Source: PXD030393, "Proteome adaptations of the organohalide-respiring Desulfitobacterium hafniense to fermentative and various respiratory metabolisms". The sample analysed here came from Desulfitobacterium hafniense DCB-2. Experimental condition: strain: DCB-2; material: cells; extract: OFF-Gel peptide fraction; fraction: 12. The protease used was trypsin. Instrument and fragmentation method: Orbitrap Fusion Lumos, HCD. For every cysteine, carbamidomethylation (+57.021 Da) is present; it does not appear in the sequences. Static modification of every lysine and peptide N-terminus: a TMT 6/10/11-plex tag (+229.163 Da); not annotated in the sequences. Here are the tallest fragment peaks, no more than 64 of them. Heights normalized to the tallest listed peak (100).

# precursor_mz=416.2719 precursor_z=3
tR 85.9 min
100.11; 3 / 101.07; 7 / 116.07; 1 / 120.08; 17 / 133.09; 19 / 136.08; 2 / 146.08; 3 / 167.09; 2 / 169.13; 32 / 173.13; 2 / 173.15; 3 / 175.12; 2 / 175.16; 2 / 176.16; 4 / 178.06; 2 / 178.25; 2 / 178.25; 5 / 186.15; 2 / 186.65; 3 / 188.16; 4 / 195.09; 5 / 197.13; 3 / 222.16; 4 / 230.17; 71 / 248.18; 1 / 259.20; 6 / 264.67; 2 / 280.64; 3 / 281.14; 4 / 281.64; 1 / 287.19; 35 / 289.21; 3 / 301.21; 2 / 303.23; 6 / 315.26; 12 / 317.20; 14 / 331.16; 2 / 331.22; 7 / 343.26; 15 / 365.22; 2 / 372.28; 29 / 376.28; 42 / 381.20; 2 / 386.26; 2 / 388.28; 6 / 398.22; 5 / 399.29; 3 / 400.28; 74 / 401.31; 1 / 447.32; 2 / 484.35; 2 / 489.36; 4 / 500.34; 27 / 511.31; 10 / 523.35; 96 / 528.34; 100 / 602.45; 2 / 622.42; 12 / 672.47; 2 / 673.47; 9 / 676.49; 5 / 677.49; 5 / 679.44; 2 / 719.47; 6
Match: GLQPVFK
Reliability: high, 99%
Modified residues: only the fixed ones
Chemical formula: C54[13C]8H101N11[15N]2O13
Cleavages seen: 6 of 6
Species: Desulfitobacterium hafniense
Observed mass: 1245.794 Da
Residues whose order the peaks leave open: none
What each peak is: y1 (376.28) | y2 (523.35) | y3 (622.42) | y4 (719.47) | b1 (287.19) | b2 (400.28) | b3 (528.34) | b3-NH3 (511.31) | a1 (259.20) | a2 (372.28) | a3 (500.34) | PV-CO internal (169.13) | PV internal (197.13) | imm Q (101.07) | imm F (120.08) | cleaved tag (230.17)